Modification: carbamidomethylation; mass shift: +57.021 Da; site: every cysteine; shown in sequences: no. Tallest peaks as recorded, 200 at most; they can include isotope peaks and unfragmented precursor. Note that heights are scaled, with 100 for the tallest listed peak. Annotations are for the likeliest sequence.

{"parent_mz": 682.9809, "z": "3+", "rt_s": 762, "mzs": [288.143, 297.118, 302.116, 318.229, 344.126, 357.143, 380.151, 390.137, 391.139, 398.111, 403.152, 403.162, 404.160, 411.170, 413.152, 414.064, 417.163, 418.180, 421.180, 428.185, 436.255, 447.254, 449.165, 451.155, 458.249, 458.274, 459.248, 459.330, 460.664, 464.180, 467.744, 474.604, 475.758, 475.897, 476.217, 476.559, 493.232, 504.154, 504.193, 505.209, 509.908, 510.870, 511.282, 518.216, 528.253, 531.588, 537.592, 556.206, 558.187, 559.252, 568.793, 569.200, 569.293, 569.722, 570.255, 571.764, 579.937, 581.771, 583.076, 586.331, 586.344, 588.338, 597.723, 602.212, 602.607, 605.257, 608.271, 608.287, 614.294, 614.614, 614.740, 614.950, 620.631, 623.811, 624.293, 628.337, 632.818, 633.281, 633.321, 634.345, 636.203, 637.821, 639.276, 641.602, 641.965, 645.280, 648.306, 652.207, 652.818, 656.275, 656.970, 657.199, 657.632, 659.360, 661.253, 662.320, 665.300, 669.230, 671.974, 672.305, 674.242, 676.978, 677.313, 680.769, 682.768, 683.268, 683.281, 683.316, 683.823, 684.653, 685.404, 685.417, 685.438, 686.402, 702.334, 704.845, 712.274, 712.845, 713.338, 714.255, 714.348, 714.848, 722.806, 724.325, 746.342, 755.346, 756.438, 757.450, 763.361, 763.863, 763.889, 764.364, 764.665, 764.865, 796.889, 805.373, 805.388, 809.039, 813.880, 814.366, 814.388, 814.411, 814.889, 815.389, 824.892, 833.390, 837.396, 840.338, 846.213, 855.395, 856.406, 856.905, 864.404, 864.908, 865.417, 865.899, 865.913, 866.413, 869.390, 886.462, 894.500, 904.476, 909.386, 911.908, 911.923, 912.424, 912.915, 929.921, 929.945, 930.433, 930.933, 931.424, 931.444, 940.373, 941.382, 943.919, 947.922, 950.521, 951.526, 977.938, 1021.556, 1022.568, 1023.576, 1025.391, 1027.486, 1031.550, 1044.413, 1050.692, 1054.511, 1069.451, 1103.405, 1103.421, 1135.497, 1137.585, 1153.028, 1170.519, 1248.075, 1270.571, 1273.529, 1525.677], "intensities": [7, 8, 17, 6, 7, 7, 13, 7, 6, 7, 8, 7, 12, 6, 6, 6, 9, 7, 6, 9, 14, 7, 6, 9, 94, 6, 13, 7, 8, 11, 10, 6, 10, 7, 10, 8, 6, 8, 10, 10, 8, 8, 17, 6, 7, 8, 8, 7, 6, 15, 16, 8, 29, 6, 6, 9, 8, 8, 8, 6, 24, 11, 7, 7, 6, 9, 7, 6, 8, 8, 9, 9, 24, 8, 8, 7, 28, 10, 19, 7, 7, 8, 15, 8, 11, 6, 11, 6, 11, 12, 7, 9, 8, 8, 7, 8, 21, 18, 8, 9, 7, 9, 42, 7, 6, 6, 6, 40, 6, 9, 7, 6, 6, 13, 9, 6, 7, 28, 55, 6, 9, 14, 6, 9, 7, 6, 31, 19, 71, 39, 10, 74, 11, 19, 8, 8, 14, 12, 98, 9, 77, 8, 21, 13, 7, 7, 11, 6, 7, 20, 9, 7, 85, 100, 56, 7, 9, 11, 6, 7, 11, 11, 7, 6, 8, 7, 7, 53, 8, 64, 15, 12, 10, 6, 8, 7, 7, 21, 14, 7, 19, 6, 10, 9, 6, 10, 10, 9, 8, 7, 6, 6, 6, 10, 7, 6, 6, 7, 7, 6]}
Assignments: 302.12 b3-H2O, 390.14 int. TCQ, 403.16 b4-H2O, 447.25 y7++, 458.25 y3, 459.25 y3 13C, 475.76 y8++, 511.28 y9++, 568.79 y10++, 586.34 y4, 605.26 b6-H2O, 623.81 y11-H2O++, 632.82 y11++, 633.32 y11++ 13C, 676.98 p-H2O+++, 677.31 p-NH3+++, 685.40 y5, 712.85 y12++, 756.44 y6, 763.36 y13++, 763.86 y13++ 13C, 805.37 y14-NH3++, 813.88 y14++, 814.39 y14++ 13C, 814.89 y14++ 13C2, 815.39 y14++ 13C3, 855.40 y15-H2O++, 864.40 y15++, 864.91 y15++ 13C, 865.42 y15++ 13C2, 865.91 y15++ 13C3, 929.95 y16++, 950.52 y8, 951.53 y8 13C, 1021.56 y9, 1022.57 y9 13C
Top hit: STMTTTCQDAGHAVKPWR
Certainty: firm
Modified residues: only the fixed ones | Mass error: -9.9 ppm | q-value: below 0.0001 | Measured neutral mass: 2045.921 Da | Peptide ends: one end was not made by the enzyme | Stretches of unproven order: S1-T2, P16-R18

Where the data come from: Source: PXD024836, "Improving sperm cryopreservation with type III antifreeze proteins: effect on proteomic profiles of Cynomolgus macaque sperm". Proteolysis was carried out with trypsin. The instrument used was timsTOF Pro.